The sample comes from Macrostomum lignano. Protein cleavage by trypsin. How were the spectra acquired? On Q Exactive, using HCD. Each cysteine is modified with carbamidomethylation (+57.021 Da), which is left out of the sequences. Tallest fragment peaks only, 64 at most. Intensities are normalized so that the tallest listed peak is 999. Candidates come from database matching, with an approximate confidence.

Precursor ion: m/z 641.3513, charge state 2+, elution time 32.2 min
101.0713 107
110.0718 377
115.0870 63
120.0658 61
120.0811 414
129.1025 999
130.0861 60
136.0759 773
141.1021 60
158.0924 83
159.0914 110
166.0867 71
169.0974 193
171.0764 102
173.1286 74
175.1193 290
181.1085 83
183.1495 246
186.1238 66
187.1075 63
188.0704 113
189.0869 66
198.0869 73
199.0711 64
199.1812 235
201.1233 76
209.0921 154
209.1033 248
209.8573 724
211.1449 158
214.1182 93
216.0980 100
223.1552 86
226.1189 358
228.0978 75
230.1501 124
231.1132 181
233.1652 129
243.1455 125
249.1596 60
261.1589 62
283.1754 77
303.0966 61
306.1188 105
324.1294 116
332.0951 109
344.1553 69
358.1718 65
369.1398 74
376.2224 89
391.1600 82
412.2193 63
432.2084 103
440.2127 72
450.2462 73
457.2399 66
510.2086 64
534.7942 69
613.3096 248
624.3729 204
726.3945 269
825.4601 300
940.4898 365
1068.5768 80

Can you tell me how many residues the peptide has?
10 residues long.

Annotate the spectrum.
175.1193 y1 +R
450.2462 y3 +QF
613.3096 y4 +Y
726.3945 y5 +L
825.4601 y6 +V
940.4898 y7 +D
1068.5768 y8 +K
534.7942 y8^2+
214.1182 b2 +VN
457.2399 b4 +KD
158.0924 y1-NH3
440.2127 b4-NH3
186.1238 a2
358.1718 NKD internal
376.2224 VLY internal
101.0713 Q immonium
120.0811 F immonium
136.0759 Y immonium

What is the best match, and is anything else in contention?
VNKDVLYQFR
Posterior probability: 0.99
Next best: nothing close

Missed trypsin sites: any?
The sequence shows 1: after K3.

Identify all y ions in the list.
y1, y3, y4, y5, y6, y7 and y8.

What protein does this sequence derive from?
VWFD domain-containing protein (A0A1I8H5S9), residues 1352 to 1361 (not unique: other genes encoding it, 3).